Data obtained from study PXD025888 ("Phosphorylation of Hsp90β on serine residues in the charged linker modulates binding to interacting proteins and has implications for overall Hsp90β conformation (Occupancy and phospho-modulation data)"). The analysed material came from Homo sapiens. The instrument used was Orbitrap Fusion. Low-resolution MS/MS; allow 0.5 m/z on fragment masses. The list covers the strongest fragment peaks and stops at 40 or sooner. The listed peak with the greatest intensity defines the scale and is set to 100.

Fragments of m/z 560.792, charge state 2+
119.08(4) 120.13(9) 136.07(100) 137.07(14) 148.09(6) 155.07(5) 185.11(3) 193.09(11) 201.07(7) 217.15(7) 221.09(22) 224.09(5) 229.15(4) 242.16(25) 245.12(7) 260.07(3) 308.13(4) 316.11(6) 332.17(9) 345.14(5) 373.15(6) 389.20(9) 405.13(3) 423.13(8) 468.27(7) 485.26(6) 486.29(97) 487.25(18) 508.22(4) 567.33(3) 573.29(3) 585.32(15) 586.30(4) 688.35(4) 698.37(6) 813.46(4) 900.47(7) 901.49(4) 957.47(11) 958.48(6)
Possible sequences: {"YGSDIVPFSK[Label:13C(6)15N(2)]": 0.99}
PTMs: a heavy SILAC label on K10
Calculated mass: 1119.5692 Da
Share of listed intensity explained: 59%
Cleavages seen: 9 of 9
Protein: X-ray repair cross-complementing protein 5 (XRCC5, P13010)
Explained peaks: imm F (120.13) | y1+ (155.07) | a2+ (193.09) | b2+ (221.09) | y2-H2O+ (224.09) | y2+ (242.16) | b3+ (308.13) | y3+ (389.20) | b4-H2O+ (405.13) | b4+ (423.13) | y4-H2O+ (468.27) | y4+ (486.29) | y4+ M+1 (487.25) | a5+ (508.22) | y5-H2O+ (567.33) | y5+ (585.32) | y5+ M+1 (586.30) | y6+ (698.37) | y7+ (813.46) | y8+ (900.47) | y8+ M+1 (901.49) | y9+ (957.47) | y9+ M+1 (958.48)